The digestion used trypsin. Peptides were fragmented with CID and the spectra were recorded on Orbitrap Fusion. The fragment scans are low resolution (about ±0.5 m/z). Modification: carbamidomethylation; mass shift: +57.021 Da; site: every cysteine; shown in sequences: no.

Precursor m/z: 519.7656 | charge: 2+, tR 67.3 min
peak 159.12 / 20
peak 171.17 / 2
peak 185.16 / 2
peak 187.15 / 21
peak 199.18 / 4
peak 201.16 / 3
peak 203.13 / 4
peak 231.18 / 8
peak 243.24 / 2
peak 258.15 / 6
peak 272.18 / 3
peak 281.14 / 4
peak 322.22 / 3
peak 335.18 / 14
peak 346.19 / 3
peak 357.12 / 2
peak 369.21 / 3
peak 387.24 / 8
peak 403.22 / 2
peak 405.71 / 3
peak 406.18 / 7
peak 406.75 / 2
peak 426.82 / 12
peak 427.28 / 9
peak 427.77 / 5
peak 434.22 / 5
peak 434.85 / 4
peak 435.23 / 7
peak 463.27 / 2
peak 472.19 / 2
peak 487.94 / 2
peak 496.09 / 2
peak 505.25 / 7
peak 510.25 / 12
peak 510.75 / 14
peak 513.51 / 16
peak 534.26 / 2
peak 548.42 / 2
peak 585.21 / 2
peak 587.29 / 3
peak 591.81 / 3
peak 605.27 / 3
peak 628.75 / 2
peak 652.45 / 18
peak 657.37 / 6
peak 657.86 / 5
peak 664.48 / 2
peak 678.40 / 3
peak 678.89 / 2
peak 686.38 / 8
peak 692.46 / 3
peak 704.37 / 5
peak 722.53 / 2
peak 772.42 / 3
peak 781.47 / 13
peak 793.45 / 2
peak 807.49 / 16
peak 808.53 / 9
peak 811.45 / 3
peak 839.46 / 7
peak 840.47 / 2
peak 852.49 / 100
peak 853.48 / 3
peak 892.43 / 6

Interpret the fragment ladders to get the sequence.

Precursor (2+) at m/z 519.7656: neutral mass 1037.517 Da.

y series, read from the C-terminus, starting from water plus a proton (19.018):
y? 335.18: +316.16 = a gap consistent with C(+57.02) + R
y? 434.22: +99.04 = V
y? 505.25: +71.03 = A
y? 652.45: +147.20 = F
y? 781.47: +129.02 = E
y? 852.49: +71.02 = A
Intact peptide (MH+) less the final y ion: 186.03 = a gap consistent with W, or A + D, or E + G, or S + V

Start at 1.007 (a proton) and follow the b series from the N-terminus:
b? 187.15: +186.14 = a gap consistent with W, or A + D, or E + G, or S + V
b? 258.15: +71.00 = A
b? 387.24: +129.09 = E
b? 534.26: +147.02 = F
b? 605.27: +71.01 = A
b? 704.37: +99.10 = V
b? 892.43: +188.06 = a gap consistent with G + M, or S + T
Gap between the last b ion and the whole peptide (MH+, less water): 128.08 = K/Q

From these steps alone: [186.14 Da]AEFAV[188.06 Da](K/Q).

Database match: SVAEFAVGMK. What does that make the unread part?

- SV: calculated 186.100, observed 186.14
- GM: calculated 188.062, observed 188.06
Peptide mass: 1037.522 Da (calculated).

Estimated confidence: 99%
Peak identities: 335.18 (y3), 434.22 (y4), 505.25 (y5), 652.45 (y6), 781.47 (y7), 852.49 (y8), 426.82 (y8++), 187.15 (b2), 258.15 (b3), 387.24 (b4), 534.26 (b5), 605.27 (b6), 704.37 (b7), 892.43 (b9), 369.21 (b4-H2O), 587.29 (b6-H2O), 686.38 (b7-H2O), 159.12 (a2), 510.75 (prec-H2O++), 853.48 (y8 isotope)